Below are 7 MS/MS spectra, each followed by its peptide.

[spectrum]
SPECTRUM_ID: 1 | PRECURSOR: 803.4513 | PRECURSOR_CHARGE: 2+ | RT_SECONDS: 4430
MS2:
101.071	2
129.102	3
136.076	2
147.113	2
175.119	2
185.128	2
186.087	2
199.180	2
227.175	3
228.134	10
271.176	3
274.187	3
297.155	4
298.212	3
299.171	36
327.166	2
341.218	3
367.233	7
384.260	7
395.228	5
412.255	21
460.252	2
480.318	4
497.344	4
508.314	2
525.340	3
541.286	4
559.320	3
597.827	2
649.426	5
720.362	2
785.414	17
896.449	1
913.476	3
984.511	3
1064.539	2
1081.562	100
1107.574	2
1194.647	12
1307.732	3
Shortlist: {"LNALLPAQPEVGEVR": "99%"}
PTMs: none; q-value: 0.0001; Protein's organism: Vibrio cholerae
Fragment ions:
mz,ion
101.071,immonium Q
175.119,y1+
185.128,internal AL
186.087,internal NA
199.180,internal LL-CO
227.175,internal LL
228.134,b2+
271.176,a3+
274.187,y2+
297.155,internal PAQ
298.212,internal ALL
299.171,b3+
384.260,a4+
395.228,b4-NH3+
412.255,b4+
460.252,y4+
497.344,a5+
508.314,b5-NH3+
525.340,b5+
541.286,y10++
559.320,y5+
597.827,y11++
785.414,y7+
896.449,y8-NH3+
913.476,y8+
984.511,y9+
1064.539,y10-NH3+
1081.562,y10+
1194.647,y11+
1307.732,y12+

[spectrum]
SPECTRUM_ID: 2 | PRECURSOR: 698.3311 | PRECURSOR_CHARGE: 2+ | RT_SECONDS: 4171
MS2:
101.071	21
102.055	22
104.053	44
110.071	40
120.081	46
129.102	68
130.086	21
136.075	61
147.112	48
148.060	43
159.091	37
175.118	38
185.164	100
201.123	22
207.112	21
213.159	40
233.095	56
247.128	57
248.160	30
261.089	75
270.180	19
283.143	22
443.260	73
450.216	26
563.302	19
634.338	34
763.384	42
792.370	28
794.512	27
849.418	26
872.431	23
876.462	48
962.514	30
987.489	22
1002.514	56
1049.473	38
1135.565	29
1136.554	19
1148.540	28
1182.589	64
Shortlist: {"MEMQLEAISDTK": "99%"}
PTMs: none; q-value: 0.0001; Protein's organism: Vibrio cholerae
Fragment ions:
mz,ion
101.071,immonium Q
102.055,immonium E
104.053,immonium M
129.102,y1-H2O+
130.086,y1-NH3+
147.112,y1+
233.095,a2+
248.160,y2+
261.089,b2+
450.216,y4+
563.302,y5+
634.338,y6+
763.384,y7+
876.462,y8+
987.489,y9-NH3+
1135.565,y10+

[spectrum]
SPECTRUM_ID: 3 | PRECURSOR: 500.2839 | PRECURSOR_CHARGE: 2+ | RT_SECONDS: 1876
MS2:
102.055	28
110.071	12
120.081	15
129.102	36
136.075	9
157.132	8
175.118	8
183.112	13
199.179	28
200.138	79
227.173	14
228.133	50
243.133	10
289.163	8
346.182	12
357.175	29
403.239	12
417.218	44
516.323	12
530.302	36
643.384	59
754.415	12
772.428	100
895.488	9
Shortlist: {"NLELLAGNR": "99%"}
PTMs: none; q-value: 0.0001; Protein's organism: Vibrio cholerae
Fragment ions:
mz,ion
102.055,immonium E
175.118,y1+
199.179,internal LL-CO
200.138,a2+
227.173,internal LL
228.133,b2+
243.133,internal LE
289.163,y2+
346.182,y3+
357.175,b3+
417.218,y4+
530.302,y5+
643.384,y6+
754.415,y7-H2O+
772.428,y7+

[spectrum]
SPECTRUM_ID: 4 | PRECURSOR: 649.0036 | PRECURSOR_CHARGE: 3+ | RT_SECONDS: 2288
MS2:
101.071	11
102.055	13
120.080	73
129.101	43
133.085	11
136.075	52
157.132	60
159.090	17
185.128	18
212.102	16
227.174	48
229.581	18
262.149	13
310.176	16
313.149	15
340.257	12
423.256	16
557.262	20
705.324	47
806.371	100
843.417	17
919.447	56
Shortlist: {"AIPNTPFWVITNNNTSR": "90%"}
PTMs: none; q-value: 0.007; Protein's organism: Vibrio cholerae
Fragment ions:
mz,ion
120.080,immonium F
157.132,a2+
159.090,immonium W
185.128,b2+
212.102,internal PN
262.149,y2+
313.149,internal PNT
705.324,y6+
806.371,y7+
919.447,y8+

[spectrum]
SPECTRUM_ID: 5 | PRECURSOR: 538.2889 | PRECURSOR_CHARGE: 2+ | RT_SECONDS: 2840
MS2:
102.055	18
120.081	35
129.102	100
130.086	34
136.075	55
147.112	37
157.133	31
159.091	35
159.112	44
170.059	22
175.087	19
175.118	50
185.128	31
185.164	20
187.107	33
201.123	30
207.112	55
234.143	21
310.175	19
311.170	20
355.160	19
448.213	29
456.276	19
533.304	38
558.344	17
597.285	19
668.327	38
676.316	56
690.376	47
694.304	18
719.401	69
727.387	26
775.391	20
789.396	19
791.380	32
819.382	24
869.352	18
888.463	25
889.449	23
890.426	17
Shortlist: {"EAGVSVATVSR": "90%"}
PTMs: none; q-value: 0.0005; Protein's organism: Vibrio cholerae
Fragment ions:
mz,ion
102.055,a1+
175.118,y1+
533.304,y5+
719.401,y7+

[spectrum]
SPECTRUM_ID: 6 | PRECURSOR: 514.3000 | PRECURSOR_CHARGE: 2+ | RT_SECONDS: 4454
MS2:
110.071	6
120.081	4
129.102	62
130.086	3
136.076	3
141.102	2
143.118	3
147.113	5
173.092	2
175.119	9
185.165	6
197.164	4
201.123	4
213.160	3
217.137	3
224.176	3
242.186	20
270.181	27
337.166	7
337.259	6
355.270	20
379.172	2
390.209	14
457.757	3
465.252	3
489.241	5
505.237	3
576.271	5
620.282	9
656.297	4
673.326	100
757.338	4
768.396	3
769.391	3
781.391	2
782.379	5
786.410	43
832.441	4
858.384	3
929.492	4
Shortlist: {"IKLPADSQR": "99%"}
PTMs: none; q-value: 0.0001; Protein's organism: Vibrio cholerae
Fragment ions:
mz,ion
175.119,y1+
224.176,b2-H2O+
242.186,b2+
337.166,y6++
337.259,b3-H2O+
355.270,b3+
390.209,y3+
457.757,y8++
505.237,y4+
576.271,y5+
656.297,y6-NH3+
673.326,y6+
768.396,y7-H2O+
786.410,y7+

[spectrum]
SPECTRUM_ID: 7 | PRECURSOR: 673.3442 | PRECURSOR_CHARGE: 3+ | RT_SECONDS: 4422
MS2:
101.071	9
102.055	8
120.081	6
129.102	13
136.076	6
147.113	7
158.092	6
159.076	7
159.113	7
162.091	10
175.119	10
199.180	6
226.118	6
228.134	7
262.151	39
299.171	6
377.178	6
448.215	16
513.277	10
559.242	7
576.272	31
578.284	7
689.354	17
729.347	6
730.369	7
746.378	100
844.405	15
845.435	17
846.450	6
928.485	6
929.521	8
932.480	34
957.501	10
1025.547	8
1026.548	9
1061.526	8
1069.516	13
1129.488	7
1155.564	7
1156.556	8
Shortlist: {"TGNTDKLNLESVGLQADSR": "99%"}
PTMs: none; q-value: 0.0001; Protein's organism: Vibrio cholerae
Fragment ions:
mz,ion
101.071,immonium Q
102.055,immonium E
158.092,y1-NH3+
159.076,b2+
175.119,y1+
228.134,internal LN
262.151,y2+
299.171,internal GLQ
377.178,y3+
448.215,y4+
559.242,y5-NH3+
576.272,y5+
578.284,b11-H2O++
689.354,y6+
729.347,y7-NH3+
730.369,b7+
746.378,y7+
932.480,y9+
957.501,b9+
1061.526,y10+
1069.516,b10-NH3+
1155.564,b11-H2O+
1156.556,b11-NH3+

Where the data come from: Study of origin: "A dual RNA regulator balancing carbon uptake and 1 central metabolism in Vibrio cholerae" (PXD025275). organism=Vibrio cholerae O1 biovar El Tor str. N16961. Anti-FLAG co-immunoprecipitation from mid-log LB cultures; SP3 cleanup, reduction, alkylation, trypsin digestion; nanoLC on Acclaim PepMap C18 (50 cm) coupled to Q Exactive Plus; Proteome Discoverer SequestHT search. Protease: trypsin. How were the spectra acquired? On Q Exactive Plus, using HCD.